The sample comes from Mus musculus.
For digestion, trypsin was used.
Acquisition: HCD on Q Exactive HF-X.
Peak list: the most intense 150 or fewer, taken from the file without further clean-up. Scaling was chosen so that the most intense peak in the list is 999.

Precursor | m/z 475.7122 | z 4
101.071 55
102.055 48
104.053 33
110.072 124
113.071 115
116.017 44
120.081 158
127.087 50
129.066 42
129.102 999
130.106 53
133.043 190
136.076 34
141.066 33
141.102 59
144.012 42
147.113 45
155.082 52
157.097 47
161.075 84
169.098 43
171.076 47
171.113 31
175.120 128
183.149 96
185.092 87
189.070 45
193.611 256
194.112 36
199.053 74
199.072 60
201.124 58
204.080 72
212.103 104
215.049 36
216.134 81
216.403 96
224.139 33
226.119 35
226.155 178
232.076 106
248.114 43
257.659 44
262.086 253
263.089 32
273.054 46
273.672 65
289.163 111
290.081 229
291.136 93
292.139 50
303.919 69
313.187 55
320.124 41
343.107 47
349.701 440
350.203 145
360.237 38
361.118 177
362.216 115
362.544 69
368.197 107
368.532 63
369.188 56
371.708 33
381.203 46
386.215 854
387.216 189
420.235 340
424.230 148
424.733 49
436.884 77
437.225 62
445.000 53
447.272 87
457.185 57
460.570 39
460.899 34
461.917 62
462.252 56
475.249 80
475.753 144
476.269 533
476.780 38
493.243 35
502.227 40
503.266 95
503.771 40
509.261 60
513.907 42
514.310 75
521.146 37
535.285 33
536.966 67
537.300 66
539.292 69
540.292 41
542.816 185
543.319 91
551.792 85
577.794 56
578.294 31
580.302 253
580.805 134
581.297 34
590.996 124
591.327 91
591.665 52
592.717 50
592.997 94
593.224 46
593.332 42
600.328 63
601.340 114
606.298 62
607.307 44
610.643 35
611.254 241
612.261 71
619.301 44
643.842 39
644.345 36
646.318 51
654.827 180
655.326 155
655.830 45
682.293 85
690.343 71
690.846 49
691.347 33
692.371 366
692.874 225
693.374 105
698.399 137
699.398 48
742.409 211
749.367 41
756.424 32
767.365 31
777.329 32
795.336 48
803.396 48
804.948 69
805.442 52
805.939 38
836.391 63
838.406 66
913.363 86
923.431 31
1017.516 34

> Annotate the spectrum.
102.055 = immonium E | 110.072 = immonium H | 120.081 = immonium F | 133.043 = a1 | 175.120 = y1 | 193.611 = y4++ | 194.112 = y4++ isotope | 212.103 = internal PGG | 226.119 = internal APG | 257.659 = y5++ | 262.086 = a2 | 263.089 = a2 isotope | 289.163 = y3 | 290.081 = b2 | 292.139 = internal PGH | 313.187 = internal PSK | 320.124 = internal FGD | 343.107 = b3-H2O | 349.701 = y7++ | 350.203 = y7++ isotope | 361.118 = b3 | 369.188 = y4-NH3 | 386.215 = y4 | 387.216 = y4 isotope | 436.884 = y13+++ | 457.185 = internal HFGD | 460.570 = y14+++ | 509.261 = y10++ | 513.907 = y15+++ | 514.310 = y5 | 521.146 = b4 | 577.794 = y11++ | 578.294 = y11++ isotope | 592.717 = b11-H2O++ | 593.224 = b11-H2O++ isotope | 601.340 = y6 | 606.298 = y12++ | 611.254 = internal PGHFGD | 612.261 = internal PGHFGD isotope | 646.318 = y13-NH3++ | 654.827 = y13++ | 655.326 = y13++ isotope | 655.830 = y13++ 2nd isotope | 690.343 = y14++ | 690.846 = y14++ isotope | 691.347 = y14++ 2nd isotope | 698.399 = y7 | 699.398 = y7 isotope | 1017.516 = y10

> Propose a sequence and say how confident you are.
  C[Carbamidomethyl]EAC[Carbamidomethyl]APGHFGDPSKPGGR (99%)

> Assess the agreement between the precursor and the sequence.
The error is +2.4 ppm relative to the theoretical m/z of 475.7111.

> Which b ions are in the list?
b2, b3 and b4.